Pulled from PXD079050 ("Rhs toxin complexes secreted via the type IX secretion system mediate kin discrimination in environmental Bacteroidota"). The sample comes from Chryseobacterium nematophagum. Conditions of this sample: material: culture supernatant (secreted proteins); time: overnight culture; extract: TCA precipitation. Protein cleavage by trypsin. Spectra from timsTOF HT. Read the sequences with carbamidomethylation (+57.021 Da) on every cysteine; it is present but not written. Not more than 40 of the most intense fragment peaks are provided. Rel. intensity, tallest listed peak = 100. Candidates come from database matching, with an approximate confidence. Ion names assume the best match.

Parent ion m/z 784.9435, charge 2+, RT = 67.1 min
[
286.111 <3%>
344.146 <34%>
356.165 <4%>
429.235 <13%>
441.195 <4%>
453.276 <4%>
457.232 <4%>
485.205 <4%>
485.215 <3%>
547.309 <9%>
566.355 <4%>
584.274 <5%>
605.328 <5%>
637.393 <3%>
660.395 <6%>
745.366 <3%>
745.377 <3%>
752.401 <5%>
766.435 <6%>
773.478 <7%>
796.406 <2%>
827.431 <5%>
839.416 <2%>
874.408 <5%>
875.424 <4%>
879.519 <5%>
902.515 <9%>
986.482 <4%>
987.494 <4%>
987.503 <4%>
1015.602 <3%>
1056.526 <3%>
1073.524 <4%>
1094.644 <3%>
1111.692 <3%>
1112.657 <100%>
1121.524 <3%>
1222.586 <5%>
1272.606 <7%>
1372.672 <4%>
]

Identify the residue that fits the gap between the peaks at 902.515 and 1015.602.
The step is 113.087; leucine or isoleucine (L/I) has residue mass 113.084 and matches it.

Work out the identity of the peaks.
547.309 (y5); 660.395 (y6); 773.478 (y7); 902.515 (y8); 1015.602 (y9); 1112.657 (y10); 344.146 (b3); 457.232 (b4); 796.406 (b7); 1094.644 (y10-H2O); 429.235 (a4); 441.195 (int DDIP); 566.355 (int PLELI); 637.393 (int PLELIA)

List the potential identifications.
#1 IDDIPLELIAEISK | near certain, 99%

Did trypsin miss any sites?
Count: 0.

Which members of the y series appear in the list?
y5, y6, y7, y8, y9 and y10.